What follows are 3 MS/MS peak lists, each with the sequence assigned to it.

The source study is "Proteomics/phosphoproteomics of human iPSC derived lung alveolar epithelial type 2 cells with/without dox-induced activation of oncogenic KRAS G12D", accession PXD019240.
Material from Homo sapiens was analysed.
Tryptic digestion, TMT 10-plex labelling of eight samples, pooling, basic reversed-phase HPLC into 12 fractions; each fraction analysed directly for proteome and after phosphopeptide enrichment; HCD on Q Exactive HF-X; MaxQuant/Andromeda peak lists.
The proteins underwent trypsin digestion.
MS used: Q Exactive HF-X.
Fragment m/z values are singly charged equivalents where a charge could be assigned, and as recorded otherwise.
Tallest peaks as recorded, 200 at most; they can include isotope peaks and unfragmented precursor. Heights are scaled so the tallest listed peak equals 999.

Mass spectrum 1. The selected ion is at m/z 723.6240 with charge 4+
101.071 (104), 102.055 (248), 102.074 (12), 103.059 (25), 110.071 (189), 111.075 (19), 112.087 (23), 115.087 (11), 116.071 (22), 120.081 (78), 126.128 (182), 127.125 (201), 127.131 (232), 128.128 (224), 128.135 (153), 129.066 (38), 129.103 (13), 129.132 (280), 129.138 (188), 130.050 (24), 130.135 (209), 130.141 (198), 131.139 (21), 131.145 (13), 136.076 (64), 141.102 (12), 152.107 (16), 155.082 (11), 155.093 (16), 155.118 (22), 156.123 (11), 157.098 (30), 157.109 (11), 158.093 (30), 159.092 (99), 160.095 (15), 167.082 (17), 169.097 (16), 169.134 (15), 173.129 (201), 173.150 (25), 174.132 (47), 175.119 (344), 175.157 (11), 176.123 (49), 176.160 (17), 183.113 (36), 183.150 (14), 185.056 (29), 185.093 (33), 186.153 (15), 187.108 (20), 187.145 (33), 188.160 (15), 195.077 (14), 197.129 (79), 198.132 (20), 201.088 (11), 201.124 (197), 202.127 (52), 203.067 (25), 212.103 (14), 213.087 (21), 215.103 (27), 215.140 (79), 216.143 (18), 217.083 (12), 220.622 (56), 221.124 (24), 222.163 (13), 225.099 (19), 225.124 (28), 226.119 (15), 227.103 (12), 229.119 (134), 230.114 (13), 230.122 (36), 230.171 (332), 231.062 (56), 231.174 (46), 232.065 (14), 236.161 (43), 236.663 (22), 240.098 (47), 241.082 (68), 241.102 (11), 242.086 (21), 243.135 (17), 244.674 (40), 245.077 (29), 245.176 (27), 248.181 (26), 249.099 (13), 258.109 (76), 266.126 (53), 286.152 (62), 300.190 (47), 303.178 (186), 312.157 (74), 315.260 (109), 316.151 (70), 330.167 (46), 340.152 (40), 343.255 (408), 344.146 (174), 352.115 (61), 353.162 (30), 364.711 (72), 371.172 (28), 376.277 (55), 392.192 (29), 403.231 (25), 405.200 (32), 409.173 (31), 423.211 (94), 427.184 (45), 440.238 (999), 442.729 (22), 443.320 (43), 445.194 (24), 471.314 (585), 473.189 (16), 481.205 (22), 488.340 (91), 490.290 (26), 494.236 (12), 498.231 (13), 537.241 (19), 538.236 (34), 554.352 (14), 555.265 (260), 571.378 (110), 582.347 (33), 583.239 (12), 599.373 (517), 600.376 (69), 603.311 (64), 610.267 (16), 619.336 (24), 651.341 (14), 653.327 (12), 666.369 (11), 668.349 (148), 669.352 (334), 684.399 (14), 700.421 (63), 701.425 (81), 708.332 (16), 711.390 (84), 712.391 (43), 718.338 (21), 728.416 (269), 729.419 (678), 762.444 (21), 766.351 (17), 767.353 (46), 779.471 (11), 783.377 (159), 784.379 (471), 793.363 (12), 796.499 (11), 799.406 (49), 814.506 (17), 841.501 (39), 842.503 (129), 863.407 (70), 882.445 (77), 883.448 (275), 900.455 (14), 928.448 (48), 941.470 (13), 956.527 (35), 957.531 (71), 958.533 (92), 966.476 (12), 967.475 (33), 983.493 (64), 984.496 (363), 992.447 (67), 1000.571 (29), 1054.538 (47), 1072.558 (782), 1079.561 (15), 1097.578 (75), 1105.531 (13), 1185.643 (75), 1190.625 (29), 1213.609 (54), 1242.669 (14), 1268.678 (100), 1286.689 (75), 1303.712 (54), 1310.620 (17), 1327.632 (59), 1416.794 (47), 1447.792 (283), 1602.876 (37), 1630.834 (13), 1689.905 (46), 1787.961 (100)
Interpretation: [+229.1629]-LM[+15.9949]EEDELPSWIIK[+229.1629]DDAEVER, confident
PTMs: a TMT 6/10/11-plex tag on the N-terminus, oxidation on M2 and a TMT 6/10/11-plex tag on K13
What each peak is: 102.055 (Imm-E); 103.059 (Imm-E 13C); 112.087 (Imm-R-NH3); 126.128 (tag reporter); 127.125 (tag reporter); 127.131 (tag reporter); 128.128 (tag reporter); 128.135 (tag reporter); 129.132 (tag reporter); 129.138 (tag reporter); 130.135 (tag reporter); 130.141 (tag reporter); 131.139 (tag reporter); 131.145 (tag reporter); 157.109 (y1-H2O); 158.093 (y1-NH3); 159.092 (Imm-W); 160.095 (Imm-W 13C); 175.119 (y1); 176.123 (y1 13C); 230.171 (intact tag); 231.174 (intact tag 13C); 286.152 (y2-H2O); 315.260 (a1); 343.255 (b1); 403.231 (y3); 490.290 (b2); 603.311 (y5); 619.336 (b3); 718.338 (y6); 799.406 (b5-CH4SO); 863.407 (b5); 928.448 (b6-CH4SO); 992.447 (b6); 1072.558 (y16++); 1105.531 (b7); 1190.625 (y8); 1286.689 (y9-NH3); 1303.712 (y9); 1416.794 (y10); 1602.876 (y11); 1689.905 (y12)

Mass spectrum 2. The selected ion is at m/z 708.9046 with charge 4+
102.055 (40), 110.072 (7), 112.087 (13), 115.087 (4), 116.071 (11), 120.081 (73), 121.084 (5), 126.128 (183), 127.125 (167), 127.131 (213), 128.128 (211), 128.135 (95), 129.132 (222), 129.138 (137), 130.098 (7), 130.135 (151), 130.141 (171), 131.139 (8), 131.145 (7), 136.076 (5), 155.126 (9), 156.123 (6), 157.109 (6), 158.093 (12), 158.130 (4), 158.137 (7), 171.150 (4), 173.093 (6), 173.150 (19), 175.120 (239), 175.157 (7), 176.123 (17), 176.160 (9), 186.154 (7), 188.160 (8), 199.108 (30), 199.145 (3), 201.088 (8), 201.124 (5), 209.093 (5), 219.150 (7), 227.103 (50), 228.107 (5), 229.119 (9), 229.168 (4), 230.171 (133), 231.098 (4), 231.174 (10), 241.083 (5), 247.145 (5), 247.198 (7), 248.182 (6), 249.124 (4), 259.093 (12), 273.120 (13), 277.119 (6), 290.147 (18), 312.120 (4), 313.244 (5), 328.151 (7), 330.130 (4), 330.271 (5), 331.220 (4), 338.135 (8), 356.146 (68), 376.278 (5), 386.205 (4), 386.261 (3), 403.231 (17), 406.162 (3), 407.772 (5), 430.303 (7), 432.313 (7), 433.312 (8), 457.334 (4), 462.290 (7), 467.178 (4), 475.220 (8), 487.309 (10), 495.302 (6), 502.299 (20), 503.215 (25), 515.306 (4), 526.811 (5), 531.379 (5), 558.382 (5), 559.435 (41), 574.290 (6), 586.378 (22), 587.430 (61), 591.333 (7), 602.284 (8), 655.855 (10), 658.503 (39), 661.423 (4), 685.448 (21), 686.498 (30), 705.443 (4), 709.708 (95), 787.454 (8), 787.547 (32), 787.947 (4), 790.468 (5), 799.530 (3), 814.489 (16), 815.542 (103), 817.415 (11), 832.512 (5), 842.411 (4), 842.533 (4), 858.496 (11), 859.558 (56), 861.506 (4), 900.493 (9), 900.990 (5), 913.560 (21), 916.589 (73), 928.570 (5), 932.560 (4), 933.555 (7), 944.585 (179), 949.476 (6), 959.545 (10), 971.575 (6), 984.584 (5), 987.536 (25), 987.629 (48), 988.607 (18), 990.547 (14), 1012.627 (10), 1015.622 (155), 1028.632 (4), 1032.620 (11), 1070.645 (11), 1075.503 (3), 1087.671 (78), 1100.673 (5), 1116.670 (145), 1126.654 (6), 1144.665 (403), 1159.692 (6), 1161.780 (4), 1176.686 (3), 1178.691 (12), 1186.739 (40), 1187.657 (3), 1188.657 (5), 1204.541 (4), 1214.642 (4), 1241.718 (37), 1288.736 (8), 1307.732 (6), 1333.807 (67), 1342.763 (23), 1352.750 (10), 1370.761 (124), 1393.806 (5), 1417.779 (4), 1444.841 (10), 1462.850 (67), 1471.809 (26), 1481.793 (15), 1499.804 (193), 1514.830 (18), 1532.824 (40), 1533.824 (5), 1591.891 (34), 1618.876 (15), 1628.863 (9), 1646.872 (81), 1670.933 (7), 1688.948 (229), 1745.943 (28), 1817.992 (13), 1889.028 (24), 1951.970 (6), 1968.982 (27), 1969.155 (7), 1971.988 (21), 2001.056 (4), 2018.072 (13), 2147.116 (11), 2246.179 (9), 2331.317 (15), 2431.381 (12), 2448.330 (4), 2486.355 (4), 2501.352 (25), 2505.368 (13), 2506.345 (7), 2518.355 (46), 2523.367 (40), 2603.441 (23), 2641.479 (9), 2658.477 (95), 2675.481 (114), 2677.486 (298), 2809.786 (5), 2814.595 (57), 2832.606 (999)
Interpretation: [+229.1629]-K[+229.1629]VEEAEPEEFVVEK[+229.1629]VLDR, confident
PTMs: a TMT 6/10/11-plex tag on the N-terminus, a TMT 6/10/11-plex tag on K1 and a TMT 6/10/11-plex tag on K14
What each peak is: 102.055 (Imm-E); 112.087 (Imm-R-NH3); 120.081 (Imm-F); 121.084 (Imm-F 13C); 126.128 (tag reporter); 127.125 (tag reporter); 127.131 (tag reporter); 128.128 (tag reporter); 128.135 (tag reporter); 129.132 (tag reporter); 129.138 (tag reporter); 130.135 (tag reporter); 130.141 (tag reporter); 131.139 (tag reporter); 131.145 (tag reporter); 157.109 (y1-H2O); 158.093 (y1-NH3); 171.150 (int(VV-CO)); 173.093 (int(EA-CO)); 175.120 (y1); 176.123 (y1 13C); 199.108 (int(EP-CO)); 199.145 (int(VV)); 201.088 (int(EA)); 201.124 (int(VE-CO)); 209.093 (int(EP-H2O)); 219.150 (int(FV-CO)); 227.103 (int(EP)); 228.107 (int(EP) 13C); 229.119 (int(VE)); 230.171 (intact tag); 231.098 (int(EE-CO)); 231.174 (intact tag 13C); 241.083 (int(EE-H2O)); 247.145 (int(FV)); 249.124 (int(EF-CO)); 259.093 (int(EE)); 273.120 (y2-NH3); 277.119 (int(EF)); 290.147 (y2); 312.120 (int(EEA-H2O)); 330.130 (int(EEA)); 338.135 (int(EPE-H2O)); 356.146 (int(EPE)); 386.205 (y3-NH3); 403.231 (y3); 406.162 (int(EEF)); 457.334 (int(K[+229.1629]V)); 487.309 (int(EK[+229.1629])); 502.299 (y4); 503.215 (int(PEEF)); 559.435 (a1); 586.378 (int(VEK[+229.1629])); 587.430 (b1); 602.284 (int(PEEFV)); 658.503 (a2); 685.448 (int(VVEK[+229.1629])); 686.498 (b2); 787.547 (a3); 815.542 (b3); 842.533 (y5-NH3); 859.558 (y5); 900.493 (y13-H2O++); 900.990 (y13-H2O++ 13C); 916.589 (a4); 944.585 (b4); 971.575 (y6-NH3); 987.536 (b13++); 987.629 (a5); 988.607 (y6); 1015.622 (b5); 1070.645 (y7-NH3); 1087.671 (y7); 1116.670 (a6); 1126.654 (b6-H2O); 1144.665 (b6); 1186.739 (y8); 1241.718 (b7); 1333.807 (y9); 1342.763 (a8); 1352.750 (b8-H2O); 1370.761 (b8); 1444.841 (y10-H2O); 1462.850 (y10); 1471.809 (a9); 1481.793 (b9-H2O); 1499.804 (b9); 1591.891 (y11); 1618.876 (a10); 1628.863 (b10-H2O); 1646.872 (b10); 1670.933 (y12-H2O); 1688.948 (y12); 1745.943 (b11); 1817.992 (y13); 1889.028 (y14); 2001.056 (y15-NH3); 2018.072 (y15); 2147.116 (y16); 2246.179 (y17); 2331.317 (b14); 2641.479 (b17-NH3); 2658.477 (b17); 2832.606 (prec)

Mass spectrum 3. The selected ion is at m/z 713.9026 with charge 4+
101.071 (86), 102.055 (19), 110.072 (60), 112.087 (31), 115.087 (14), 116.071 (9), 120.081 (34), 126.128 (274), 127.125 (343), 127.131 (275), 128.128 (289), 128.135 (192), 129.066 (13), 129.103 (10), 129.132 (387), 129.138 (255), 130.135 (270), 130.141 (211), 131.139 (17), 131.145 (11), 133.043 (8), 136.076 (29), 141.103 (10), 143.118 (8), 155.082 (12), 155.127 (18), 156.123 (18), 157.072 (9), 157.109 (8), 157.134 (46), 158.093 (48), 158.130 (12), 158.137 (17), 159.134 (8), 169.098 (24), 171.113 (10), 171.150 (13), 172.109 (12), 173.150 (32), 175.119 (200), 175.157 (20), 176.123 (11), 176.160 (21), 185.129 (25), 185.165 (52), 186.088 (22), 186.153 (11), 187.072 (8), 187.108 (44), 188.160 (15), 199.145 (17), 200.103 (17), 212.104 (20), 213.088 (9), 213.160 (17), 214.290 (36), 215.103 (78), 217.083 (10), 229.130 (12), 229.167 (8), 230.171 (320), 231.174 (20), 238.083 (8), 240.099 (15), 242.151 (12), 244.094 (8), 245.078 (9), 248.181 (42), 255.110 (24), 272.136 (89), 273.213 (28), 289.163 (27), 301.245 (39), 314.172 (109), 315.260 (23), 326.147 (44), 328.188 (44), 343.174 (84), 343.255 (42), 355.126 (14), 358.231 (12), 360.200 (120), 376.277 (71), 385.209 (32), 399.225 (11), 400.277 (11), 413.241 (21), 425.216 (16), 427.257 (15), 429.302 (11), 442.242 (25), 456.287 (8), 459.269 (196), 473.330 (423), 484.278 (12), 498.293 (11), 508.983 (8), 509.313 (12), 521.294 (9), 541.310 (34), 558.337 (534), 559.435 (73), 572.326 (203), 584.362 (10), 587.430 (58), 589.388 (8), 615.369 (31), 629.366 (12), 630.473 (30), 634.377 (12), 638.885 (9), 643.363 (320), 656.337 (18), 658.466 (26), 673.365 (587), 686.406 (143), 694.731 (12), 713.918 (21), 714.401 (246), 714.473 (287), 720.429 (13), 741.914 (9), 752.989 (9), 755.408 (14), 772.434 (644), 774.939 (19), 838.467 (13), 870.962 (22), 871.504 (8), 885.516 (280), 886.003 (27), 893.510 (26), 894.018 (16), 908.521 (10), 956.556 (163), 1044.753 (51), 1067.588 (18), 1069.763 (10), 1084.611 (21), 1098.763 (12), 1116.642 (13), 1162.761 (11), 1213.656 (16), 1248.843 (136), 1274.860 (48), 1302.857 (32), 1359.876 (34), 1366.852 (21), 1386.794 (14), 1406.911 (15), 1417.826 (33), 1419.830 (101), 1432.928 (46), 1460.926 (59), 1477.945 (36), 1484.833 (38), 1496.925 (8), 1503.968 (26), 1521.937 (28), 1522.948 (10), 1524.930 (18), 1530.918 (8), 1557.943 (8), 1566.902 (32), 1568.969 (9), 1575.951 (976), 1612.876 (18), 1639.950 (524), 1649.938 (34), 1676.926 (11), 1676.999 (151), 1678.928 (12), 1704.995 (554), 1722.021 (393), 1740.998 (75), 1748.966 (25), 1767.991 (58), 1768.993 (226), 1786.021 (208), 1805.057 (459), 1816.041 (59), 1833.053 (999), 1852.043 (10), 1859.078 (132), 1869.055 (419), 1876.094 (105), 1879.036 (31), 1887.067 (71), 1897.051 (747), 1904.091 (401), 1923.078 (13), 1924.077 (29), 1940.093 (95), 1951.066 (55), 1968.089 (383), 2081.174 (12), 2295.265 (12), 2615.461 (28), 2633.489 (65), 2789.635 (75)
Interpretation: [+229.1629]-K[+229.1629]AM[+15.9949]K[+229.1629]GFGTDEQAIVDVVANR, confident
PTMs: a TMT 6/10/11-plex tag on the N-terminus, a TMT 6/10/11-plex tag on K1, oxidation on M3 and a TMT 6/10/11-plex tag on K4
What each peak is: 101.071 (Imm-Q); 102.055 (Imm-E); 112.087 (Imm-R-NH3); 120.081 (Imm-F); 126.128 (tag reporter); 127.125 (tag reporter); 127.131 (tag reporter); 128.128 (tag reporter); 128.135 (tag reporter); 129.132 (tag reporter); 129.138 (tag reporter); 130.135 (tag reporter); 130.141 (tag reporter); 131.139 (tag reporter); 131.145 (tag reporter); 157.109 (y1-H2O); 158.093 (y1-NH3); 175.119 (y1); 176.123 (y1 13C); 230.171 (intact tag); 231.174 (intact tag 13C); 272.136 (y2-NH3); 289.163 (y2); 314.172 (int(VDV)); 328.188 (int(IVD)); 343.174 (y3-NH3); 360.200 (y3); 385.209 (int(DVVA)); 399.225 (int(AIVD)); 413.241 (int(VDVV)); 427.257 (int(IVDV)); 442.242 (y4-NH3); 456.287 (b6+++); 459.269 (y4); 508.983 (b8+++); 509.313 (b8+++ 13C); 541.310 (y5-NH3); 558.337 (y5); 559.435 (a1); 587.430 (b1); 630.473 (a2); 656.337 (y6-NH3); 658.466 (b2); 673.365 (y6); 755.408 (y7-NH3); 772.434 (y7); 885.516 (y8); 956.556 (y9); 1067.588 (y10-NH3); 1084.611 (y10); 1098.763 (b4-CH4SO); 1162.761 (b4); 1213.656 (y11); 1302.857 (b6-CH4SO); 1359.876 (b7-CH4SO); 1366.852 (b6); 1460.926 (b8-CH4SO); 1496.925 (a8); 1524.930 (b8); 1575.951 (b9-CH4SO); 1639.950 (b9); 1704.995 (b10-CH4SO); 1740.998 (a10); 1768.993 (b10); 1833.053 (b11-CH4SO); 1869.055 (a11); 1879.036 (b11-H2O); 1897.051 (b11); 1904.091 (b12-CH4SO); 1940.093 (a12); 1951.066 (b12-NH3); 1968.089 (b12); 2081.174 (b13); 2295.265 (b15)